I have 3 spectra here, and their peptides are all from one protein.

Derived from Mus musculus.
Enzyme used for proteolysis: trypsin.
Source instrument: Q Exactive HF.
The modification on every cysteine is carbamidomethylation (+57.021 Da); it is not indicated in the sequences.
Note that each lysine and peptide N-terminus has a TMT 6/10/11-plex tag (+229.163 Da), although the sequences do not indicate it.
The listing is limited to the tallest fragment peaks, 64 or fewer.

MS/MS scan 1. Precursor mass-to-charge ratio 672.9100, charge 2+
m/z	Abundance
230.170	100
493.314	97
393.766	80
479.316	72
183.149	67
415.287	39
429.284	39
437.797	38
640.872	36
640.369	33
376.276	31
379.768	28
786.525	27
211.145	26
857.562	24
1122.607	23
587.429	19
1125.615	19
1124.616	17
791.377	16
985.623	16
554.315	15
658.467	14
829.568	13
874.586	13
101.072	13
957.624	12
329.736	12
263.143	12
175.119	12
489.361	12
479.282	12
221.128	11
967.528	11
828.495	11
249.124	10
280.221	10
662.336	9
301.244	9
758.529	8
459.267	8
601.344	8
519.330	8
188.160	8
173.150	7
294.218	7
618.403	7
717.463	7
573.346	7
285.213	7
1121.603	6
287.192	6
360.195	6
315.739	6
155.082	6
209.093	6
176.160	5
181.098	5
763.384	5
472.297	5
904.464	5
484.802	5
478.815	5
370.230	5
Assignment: KAQAQPIM (99%)
Fragment ions:
m/z 230.17: cleaved tag
m/z 493.31: b5++
m/z 429.28: b4++
m/z 786.53: b3+
m/z 857.56: b4+
m/z 587.43: b1+
m/z 985.62: b5+
m/z 658.47: b2+
m/z 829.57: a4+
m/z 101.07: immonium Q
m/z 957.62: a5+
m/z 263.14: y2+
m/z 758.53: a3+
m/z 360.20: y3+
m/z 484.80: b5-NH3++

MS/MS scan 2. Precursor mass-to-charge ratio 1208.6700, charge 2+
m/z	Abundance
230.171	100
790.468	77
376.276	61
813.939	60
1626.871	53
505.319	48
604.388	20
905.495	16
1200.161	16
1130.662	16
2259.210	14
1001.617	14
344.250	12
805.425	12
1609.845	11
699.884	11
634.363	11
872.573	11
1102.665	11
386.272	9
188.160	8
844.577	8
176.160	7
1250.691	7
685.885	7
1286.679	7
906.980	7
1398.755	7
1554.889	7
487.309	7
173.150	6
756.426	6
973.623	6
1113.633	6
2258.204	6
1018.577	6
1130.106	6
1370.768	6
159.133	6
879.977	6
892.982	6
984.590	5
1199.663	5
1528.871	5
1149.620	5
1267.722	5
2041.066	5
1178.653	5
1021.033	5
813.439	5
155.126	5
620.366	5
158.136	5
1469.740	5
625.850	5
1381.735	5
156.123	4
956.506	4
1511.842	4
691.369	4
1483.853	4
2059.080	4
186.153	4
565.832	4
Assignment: RKEEEHMIDWVEK (99%)
Fragment ions:
m/z 230.17: cleaved tag
m/z 790.47: y4+
m/z 376.28: y1+
m/z 813.94: b9++
m/z 1626.87: b9+
m/z 505.32: y2+
m/z 604.39: y3+
m/z 905.50: y5+
m/z 1200.16: parent-NH3++
m/z 1130.66: b5+
m/z 1001.62: b4+
m/z 805.43: b9-NH3++
m/z 1609.85: b9-NH3+
m/z 699.88: b7++
m/z 634.36: b6++
m/z 872.57: b3+
m/z 1102.67: a5+
m/z 386.27: b1+
m/z 844.58: a3+
m/z 1250.69: b6-NH3+
m/z 1286.68: y8+
m/z 906.98: b10++
m/z 1398.76: b7+
m/z 487.31: y2-H2O+
m/z 756.43: b8++
m/z 973.62: a4+
m/z 1113.63: b5-NH3+
m/z 1018.58: y6+
m/z 1370.77: a7+
m/z 984.59: b4-NH3+
m/z 1199.66: parent-H2O++
m/z 1149.62: y7+
m/z 1267.72: b6+
m/z 2041.07: b12+
m/z 1021.03: b12++
m/z 625.85: b6-NH3++
m/z 1381.74: b7-NH3+
m/z 956.51: b11++
m/z 1511.84: b8+
m/z 691.37: b7-NH3++
m/z 1483.85: a8+

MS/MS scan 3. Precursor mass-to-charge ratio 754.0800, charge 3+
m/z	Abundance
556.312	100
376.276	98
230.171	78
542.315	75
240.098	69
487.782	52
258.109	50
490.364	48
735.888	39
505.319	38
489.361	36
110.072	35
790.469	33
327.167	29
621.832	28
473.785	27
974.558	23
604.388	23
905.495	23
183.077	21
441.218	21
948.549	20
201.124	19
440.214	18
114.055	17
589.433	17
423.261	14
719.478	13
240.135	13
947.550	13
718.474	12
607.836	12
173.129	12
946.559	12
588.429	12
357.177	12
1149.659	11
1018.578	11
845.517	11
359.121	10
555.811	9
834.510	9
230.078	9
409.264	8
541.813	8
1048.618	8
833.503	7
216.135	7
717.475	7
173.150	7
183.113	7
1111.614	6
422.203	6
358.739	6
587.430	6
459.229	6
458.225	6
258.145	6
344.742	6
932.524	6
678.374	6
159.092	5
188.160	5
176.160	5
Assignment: KEEEHMIDWVEK (99%)
Fragment ions:
m/z 556.31: b5++
m/z 376.28: y1+
m/z 230.17: cleaved tag
m/z 487.78: b4++
m/z 735.89: b8++
m/z 505.32: y2+
m/z 110.07: immonium H
m/z 790.47: y4+
m/z 621.83: b6++
m/z 974.56: b4+
m/z 604.39: y3+
m/z 905.50: y5+
m/z 423.26: b3++
m/z 946.56: a4+
m/z 1018.58: y6+
m/z 845.52: b3+
m/z 1111.61: b5+
m/z 358.74: b2++
m/z 587.43: b1+
m/z 678.37: b7++
m/z 159.09: immonium W

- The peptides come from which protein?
  ATP synthase peripheral stalk subunit b, mitochondrial (Atp5pb, Q9CQQ7).

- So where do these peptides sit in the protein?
  RKEEEHMIDWVEK (209-221), KEEEHMIDWVEK (210-221), KAQAQPIM (249-256).

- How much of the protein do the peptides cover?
  Out of 256 residues, 21; that is 8%.